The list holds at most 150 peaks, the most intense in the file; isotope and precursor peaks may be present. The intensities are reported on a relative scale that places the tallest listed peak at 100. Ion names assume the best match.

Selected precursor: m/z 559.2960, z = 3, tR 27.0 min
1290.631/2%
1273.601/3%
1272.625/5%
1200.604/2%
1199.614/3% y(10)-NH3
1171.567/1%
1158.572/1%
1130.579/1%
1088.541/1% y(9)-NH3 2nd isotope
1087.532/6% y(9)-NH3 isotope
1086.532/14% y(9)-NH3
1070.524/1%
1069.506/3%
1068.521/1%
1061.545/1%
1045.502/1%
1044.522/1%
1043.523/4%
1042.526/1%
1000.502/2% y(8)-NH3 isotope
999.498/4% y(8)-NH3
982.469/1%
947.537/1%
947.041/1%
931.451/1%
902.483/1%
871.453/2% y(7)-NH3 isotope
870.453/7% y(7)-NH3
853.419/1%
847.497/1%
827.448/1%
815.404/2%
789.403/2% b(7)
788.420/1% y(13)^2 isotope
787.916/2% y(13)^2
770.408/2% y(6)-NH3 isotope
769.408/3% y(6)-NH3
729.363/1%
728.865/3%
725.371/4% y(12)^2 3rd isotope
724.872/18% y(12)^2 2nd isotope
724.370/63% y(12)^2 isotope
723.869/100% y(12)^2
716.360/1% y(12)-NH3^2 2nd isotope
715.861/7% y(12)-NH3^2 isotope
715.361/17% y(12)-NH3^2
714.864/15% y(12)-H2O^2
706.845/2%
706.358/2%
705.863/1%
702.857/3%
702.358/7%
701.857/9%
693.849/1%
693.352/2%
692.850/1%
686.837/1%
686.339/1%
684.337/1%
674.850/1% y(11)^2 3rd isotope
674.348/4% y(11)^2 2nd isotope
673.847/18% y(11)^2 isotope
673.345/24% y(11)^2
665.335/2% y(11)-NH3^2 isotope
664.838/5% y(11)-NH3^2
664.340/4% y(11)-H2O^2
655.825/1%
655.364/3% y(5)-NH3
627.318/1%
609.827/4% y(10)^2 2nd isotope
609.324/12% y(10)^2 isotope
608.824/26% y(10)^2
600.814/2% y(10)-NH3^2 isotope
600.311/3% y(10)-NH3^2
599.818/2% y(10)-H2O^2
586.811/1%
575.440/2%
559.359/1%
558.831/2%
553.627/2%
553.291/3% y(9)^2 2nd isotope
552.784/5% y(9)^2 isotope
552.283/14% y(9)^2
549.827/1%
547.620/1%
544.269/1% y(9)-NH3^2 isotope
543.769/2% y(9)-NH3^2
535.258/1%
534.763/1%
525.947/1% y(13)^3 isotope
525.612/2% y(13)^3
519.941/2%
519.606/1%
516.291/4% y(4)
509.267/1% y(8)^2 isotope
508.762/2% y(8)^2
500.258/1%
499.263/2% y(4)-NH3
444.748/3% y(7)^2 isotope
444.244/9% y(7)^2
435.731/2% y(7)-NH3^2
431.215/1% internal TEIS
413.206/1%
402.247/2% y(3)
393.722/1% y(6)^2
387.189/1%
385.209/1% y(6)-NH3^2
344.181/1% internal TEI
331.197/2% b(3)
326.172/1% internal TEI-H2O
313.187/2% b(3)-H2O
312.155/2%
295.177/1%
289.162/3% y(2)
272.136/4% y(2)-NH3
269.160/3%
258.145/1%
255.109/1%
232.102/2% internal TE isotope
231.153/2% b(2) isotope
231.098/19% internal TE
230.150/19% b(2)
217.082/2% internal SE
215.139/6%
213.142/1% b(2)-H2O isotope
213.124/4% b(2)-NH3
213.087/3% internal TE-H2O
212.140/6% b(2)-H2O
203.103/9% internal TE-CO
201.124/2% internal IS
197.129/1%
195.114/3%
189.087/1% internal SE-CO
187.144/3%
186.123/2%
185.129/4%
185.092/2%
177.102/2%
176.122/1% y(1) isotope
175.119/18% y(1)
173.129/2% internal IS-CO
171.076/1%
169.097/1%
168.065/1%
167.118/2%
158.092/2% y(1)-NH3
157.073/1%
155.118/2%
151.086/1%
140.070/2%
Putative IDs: {"TKTEISETNRNINR": "99%"}
Monoisotopic mass: 1674.8649 Da; Precursor error: +0.8 ppm; Matched intensity: 80%; From protein: Keratin, type II cytoskeletal 8 (KRT8, A0A5F5PVN6); Position in protein: 309-322; Organism: Equus caballus; Stretches of unproven order: N9-R10

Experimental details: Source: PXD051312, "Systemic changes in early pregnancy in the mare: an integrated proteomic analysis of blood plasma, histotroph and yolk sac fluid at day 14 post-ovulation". Derived from Equus caballus. Cleavage enzyme: trypsin. Fragmentation used: HCD.